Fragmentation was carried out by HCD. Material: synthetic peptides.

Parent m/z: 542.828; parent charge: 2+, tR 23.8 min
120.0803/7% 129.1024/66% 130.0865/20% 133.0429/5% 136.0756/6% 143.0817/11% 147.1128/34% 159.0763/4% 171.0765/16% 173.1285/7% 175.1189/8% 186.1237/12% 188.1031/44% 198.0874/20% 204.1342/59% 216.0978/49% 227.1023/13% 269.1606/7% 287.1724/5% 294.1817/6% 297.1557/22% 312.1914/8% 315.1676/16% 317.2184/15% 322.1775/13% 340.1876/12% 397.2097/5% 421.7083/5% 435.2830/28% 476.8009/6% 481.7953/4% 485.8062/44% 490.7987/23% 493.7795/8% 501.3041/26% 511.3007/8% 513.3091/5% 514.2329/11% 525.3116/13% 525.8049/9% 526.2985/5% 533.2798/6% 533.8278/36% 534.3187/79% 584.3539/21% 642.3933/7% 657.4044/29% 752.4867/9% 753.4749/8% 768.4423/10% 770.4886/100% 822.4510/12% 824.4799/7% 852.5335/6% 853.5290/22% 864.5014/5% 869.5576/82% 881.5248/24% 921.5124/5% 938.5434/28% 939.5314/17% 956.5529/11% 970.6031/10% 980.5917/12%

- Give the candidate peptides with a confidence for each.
  #1 NTVLRPSLGK [0.99]

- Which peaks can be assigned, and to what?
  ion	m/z
y1-H2O	129.1024
y1-NH3	130.0865
y1	147.1128
y2-H2O	186.1237
a2	188.1031
b2-H2O	198.0874
y2	204.1342
b2	216.0978
a3	287.1724
b3-H2O	297.1557
b3	315.1676
y3	317.2184
y8 2+	435.2830
y9-H2O 2+	476.8009
y9 2+	485.8062
y5	501.3041
prec-H2O 2+	533.8278
prec-NH3 2+	534.3187
b5	584.3539
y6	657.4044
b7	768.4423
y7	770.4886
y8-NH3	852.5335
a8	853.5290
b8-NH3	864.5014
y8	869.5576
b8	881.5248
b9-NH3	921.5124
b9	938.5434
y9	970.6031

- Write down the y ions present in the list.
  y1, y2, y3, y5, y6, y7, y8 and y9.